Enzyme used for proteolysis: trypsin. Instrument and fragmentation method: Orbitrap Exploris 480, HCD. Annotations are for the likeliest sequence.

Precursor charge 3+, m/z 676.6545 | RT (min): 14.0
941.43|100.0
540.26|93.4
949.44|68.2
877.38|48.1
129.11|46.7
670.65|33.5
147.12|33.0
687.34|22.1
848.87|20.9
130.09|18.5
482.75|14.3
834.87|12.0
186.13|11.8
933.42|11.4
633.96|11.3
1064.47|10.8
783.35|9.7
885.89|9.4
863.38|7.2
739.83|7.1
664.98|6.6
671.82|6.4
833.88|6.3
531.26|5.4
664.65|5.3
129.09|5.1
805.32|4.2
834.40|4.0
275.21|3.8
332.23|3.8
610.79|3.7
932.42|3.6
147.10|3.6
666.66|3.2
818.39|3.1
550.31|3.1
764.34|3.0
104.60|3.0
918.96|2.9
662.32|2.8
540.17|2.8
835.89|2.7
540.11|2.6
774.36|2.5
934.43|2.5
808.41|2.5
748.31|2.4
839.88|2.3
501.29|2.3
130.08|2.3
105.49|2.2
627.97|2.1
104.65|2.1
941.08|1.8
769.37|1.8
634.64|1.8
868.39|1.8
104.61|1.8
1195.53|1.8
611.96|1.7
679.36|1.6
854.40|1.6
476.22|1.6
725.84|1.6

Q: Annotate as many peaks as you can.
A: y2 = 275.21, y3 = 332.23, y8++ = 482.75, y9-H2O++ = 531.26, y9++ = 540.26, y5 = 550.31, b11++ = 610.79, y6-NH3 = 662.32, prec-H2O+++ = 670.65, b7 = 687.34, b13++ = 739.83, y13++ = 764.34, b14++ = 783.35, y14-NH3++ = 833.88, b15++ = 848.87, b16++ = 877.38, b17++ = 941.43, b9 = 949.44, b10 = 1064.47

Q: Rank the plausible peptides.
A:
* SSGIRADFDDREESMGKK - almost certain

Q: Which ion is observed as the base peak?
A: For m/z 941.43, the assignment is b17++: the first 17 residues (SSGIRADFDDREESMGK), charge 2+.

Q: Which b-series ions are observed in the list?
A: b7, b9, b10, b11, b13, b14, b15, b16 and b17.

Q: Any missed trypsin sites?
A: Yes: after R5, R11 and K17 (3 in all).

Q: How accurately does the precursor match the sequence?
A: The computed m/z is 676.6532; the error is therefore +1.9 ppm.